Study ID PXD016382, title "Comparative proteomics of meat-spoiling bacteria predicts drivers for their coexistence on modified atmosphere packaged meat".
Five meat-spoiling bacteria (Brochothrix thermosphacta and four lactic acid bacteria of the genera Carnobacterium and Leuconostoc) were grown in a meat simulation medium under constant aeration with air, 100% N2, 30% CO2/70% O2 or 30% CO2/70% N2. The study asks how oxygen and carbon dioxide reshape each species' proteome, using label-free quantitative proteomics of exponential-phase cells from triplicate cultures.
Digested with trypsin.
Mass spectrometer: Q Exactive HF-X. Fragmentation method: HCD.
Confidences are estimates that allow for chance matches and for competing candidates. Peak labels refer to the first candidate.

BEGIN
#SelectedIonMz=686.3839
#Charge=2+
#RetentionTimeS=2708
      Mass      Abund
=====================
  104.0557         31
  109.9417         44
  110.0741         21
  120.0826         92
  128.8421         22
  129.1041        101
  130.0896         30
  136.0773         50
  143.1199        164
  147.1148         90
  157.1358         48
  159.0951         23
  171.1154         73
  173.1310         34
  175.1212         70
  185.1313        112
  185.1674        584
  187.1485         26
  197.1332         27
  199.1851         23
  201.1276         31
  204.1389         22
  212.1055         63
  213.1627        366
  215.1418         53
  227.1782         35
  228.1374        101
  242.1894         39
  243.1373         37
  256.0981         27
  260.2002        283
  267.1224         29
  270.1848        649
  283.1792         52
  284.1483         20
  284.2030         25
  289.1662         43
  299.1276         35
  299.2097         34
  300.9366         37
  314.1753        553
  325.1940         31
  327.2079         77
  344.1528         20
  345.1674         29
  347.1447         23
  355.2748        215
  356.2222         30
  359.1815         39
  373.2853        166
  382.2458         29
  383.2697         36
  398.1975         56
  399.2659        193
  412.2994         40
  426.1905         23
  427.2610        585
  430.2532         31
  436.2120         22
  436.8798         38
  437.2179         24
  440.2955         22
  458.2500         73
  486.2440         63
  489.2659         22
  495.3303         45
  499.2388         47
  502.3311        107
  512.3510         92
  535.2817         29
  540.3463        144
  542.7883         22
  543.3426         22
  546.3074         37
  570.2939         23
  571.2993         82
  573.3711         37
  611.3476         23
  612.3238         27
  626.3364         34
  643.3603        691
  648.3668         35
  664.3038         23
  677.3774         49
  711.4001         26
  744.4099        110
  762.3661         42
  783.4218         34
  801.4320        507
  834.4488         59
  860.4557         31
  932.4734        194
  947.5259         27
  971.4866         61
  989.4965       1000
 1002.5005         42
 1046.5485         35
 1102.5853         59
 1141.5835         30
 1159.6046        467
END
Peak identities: M immonium at 104.0557; int(IG-CO) at 143.1199; int(IG) at 171.1154; int(TV-CO) at 173.1310; y(1)+ at 175.1212; a(2)+ at 185.1674; int(TV) at 201.1276; b(2)+ at 213.1627; int(GIG) at 228.1374; a(3)+ at 242.1894; b(3)+ at 270.1848; int(IGI) at 284.2030; y(2)+ at 289.1662; int(GMGT) at 347.1447; a(4)+ at 355.2748; int(GIGM) at 359.1815; b(4)+ at 383.2697; a(5)+ at 412.2994; b(5)+ at 440.2955; y(10)-H2O++ at 486.2440; y(11)-H2O++ at 542.7883; y(5)+ at 546.3074; y(12)-H2O++ at 571.2993; y(6)-NH3+ at 626.3364; y(6)+ at 643.3603; p-H2O++ at 677.3774; b(8)-H2O+ at 711.4001; y(7)+ at 744.4099; y(8)-H2O+ at 783.4218; y(8)+ at 801.4320; y(9)+ at 932.4734; y(10)-H2O+ at 971.4866; y(10)+ at 989.4965; y(11)+ at 1102.5853; y(12)-H2O+ at 1141.5835; y(12)+ at 1159.6046
Proposed sequence: VIGIGMGTPGTVNR
Estimated probability: 99%
Mods: none; Mass error: +14.0 ppm; Share of listed intensity explained: 58%; Bond coverage: 10 of 13; Observed mass: 1370.753 Da